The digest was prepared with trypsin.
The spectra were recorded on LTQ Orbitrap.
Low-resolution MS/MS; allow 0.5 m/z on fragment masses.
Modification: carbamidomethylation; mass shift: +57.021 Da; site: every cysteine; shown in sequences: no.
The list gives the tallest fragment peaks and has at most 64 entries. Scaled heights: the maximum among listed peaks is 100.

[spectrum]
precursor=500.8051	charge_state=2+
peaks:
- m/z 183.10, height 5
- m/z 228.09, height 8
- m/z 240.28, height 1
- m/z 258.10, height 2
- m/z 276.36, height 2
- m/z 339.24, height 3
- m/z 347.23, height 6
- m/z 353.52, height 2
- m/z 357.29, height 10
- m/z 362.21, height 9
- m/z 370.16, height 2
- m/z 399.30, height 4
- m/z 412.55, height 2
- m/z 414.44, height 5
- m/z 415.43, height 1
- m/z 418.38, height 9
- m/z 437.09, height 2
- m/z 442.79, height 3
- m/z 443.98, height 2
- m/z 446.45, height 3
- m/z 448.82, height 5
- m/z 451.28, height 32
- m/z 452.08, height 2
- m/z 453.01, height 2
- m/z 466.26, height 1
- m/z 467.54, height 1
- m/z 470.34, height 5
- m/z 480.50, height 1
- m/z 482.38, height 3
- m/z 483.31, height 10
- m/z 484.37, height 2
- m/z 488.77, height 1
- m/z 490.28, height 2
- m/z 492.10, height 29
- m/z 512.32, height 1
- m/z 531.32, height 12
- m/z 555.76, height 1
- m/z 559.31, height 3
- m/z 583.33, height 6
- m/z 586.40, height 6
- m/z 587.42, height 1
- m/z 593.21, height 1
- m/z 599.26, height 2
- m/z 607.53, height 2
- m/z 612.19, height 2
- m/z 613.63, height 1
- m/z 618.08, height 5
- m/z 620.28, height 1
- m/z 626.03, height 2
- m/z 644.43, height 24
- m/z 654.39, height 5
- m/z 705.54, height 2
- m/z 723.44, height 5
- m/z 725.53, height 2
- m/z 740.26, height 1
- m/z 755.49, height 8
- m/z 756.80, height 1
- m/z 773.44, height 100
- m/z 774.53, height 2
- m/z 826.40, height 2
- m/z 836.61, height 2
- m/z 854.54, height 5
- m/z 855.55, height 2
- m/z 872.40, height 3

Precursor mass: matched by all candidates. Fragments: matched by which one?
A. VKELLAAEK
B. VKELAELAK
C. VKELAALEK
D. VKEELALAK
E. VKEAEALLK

A
Matching b and y ions: 14 for A, 8 for B, 11 for C, 8 for D and 7 for E.

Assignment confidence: confident
Explained peaks: 347.23 -> y3, 418.38 -> y4, 531.32 -> y5, 644.43 -> y6, 773.44 -> y7, 451.28 -> y8++, 228.09 -> b2, 357.29 -> b3, 470.34 -> b4, 583.33 -> b5, 654.39 -> b6, 725.53 -> b7, 854.54 -> b8, 258.10 -> y2-H2O, 755.49 -> y7-H2O, 339.24 -> b3-H2O, 492.10 -> prec-H2O++, 774.53 -> y7 13C, 855.55 -> b8 13C